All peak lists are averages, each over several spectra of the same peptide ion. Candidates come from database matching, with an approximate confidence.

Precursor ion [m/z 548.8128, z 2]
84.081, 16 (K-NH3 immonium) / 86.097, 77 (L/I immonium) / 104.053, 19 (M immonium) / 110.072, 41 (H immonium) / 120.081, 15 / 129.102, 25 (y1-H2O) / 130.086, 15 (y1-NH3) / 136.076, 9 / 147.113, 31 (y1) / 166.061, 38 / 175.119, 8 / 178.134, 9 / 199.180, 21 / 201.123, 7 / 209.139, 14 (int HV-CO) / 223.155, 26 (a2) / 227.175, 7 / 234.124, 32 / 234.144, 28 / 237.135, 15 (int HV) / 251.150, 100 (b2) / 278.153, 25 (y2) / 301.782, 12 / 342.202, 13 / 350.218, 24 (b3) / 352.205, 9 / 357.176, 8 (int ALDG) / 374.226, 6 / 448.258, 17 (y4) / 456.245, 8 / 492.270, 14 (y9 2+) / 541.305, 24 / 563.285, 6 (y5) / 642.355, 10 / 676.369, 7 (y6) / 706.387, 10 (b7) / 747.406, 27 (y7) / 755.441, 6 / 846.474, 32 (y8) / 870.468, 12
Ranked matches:
#1 LHVALDGIMK, probability 99%
PTMs: none | Theoretical neutral mass: 1095.6111 Da | Protein match: Sugar phosphatase YbiV (ybiV, P75792) | Position in protein: 165-174

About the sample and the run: The sample analysed here came from Escherichia coli. Fragmentation | HCD.